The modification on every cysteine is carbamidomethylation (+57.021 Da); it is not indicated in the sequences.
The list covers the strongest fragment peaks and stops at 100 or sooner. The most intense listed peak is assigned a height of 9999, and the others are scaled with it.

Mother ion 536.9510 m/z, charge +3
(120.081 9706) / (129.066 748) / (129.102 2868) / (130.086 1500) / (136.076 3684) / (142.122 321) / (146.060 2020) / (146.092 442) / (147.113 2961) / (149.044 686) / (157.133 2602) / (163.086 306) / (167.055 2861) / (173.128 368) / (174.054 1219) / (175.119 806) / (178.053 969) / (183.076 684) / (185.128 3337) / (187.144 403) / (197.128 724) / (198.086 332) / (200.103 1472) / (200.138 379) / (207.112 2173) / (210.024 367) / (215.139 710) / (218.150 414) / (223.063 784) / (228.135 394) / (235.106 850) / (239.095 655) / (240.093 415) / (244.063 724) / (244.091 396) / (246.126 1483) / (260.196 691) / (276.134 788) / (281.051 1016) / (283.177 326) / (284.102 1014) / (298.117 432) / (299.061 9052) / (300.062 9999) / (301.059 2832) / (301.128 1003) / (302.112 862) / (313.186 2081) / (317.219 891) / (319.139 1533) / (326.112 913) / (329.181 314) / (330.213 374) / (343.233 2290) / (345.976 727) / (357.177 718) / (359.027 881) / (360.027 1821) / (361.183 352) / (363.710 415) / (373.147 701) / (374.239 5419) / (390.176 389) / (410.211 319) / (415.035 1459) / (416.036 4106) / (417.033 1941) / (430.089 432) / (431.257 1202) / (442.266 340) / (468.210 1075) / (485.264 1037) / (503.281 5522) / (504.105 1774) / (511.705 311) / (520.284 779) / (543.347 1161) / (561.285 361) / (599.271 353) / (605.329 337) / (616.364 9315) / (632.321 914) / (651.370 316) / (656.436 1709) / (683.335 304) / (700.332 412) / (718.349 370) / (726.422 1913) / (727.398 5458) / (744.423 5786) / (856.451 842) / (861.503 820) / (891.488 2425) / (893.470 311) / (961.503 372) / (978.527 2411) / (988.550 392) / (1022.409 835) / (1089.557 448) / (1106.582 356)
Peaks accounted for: 147.11 y1 +K, 260.20 y2 +L, 317.22 y3 +G, 374.24 y4 +G, 503.28 y5 +E, 616.36 y6 +L, 744.42 y7 +Q, 891.49 y8 +F, 978.53 y9 +S, 185.13 b2 +IA, 313.19 b3 +Q, 718.35 b6 +W(+3.99)QS, 129.10 y1-H2O, 130.09 y1-NH3, 727.40 y7-NH3, 363.71 y7-H2O^2+, 961.50 y9-NH3, 700.33 b6-H2O, 157.13 a2, 200.10 internal AQ, 207.11 internal SF-CO, 228.14 internal GGL, 235.11 internal SF, 244.09 internal EGG, 276.13 internal FQ, 319.14 internal QW(+3.99), 357.18 internal LEGG, 390.18 internal AQW(+3.99), 120.08 Imm-F
Best candidate: IAQW(+3.99)QSFQLEGGLK
Estimated confidence: probable, 90%
Close rivals: none
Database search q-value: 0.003

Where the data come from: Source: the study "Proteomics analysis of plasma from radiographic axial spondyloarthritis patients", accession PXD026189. Species sampled: Homo sapiens. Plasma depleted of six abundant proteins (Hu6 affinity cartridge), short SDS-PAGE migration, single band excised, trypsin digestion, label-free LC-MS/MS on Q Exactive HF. Sample conditions: material: depleted plasma; time: baseline; treatment: none (pre-treatment); clinical group: axial spondyloarthritis, responder. The peptides come from proteins digested with trypsin. Spectrometer: Q Exactive HF.